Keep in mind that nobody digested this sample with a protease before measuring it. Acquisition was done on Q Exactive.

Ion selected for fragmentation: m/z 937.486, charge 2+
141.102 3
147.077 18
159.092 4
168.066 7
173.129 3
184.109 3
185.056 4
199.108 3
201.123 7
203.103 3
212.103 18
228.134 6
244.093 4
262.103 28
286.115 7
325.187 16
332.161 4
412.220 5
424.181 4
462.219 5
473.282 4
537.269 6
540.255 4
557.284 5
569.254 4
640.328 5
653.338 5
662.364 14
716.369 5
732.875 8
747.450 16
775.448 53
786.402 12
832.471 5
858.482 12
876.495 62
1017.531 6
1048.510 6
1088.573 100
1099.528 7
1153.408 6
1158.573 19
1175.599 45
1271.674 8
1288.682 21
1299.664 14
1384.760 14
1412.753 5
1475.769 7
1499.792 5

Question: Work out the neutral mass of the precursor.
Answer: Taking the proton mass 1.00728 off the m/z and then multiplying by 2 gives 1872.957 Da.

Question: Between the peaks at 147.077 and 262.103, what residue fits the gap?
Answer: Observed difference: 115.026. Matching residue: aspartate (D). Residue mass: 115.027.

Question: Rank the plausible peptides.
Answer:
  FSARTVITPDPNLSIDQ (secure)

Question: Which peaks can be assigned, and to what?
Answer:
| m/z | ion |
|---|---|
| 147.077 | y1 |
| 262.103 | y2 |
| 462.219 | y4 |
| 786.402 | y7 |
| 1099.528 | y10 |
| 662.364 | b6 |
| 775.448 | b7 |
| 876.495 | b8 |
| 1088.573 | b10 |
| 1299.664 | b12 |
| 1412.753 | b13 |
| 1499.792 | b14 |
| 244.093 | y2-H2O |
| 858.482 | b8-H2O |
| 747.450 | a7 |
| 1271.674 | a12 |
| 1384.760 | a13 |
| 173.129 | TV-CO internal |
| 184.109 | PN-CO internal |
| 199.108 | TP internal |
| 201.123 | TV internal |
| 212.103 | PN internal |
| 228.134 | NL internal |
| 325.187 | PNL internal |
| 412.220 | PNLS internal |
| 424.181 | PDPN internal |
| 537.269 | PDPNL internal |
| 640.328 | PNLSID internal |

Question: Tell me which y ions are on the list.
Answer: y1, y2, y4, y7 and y10.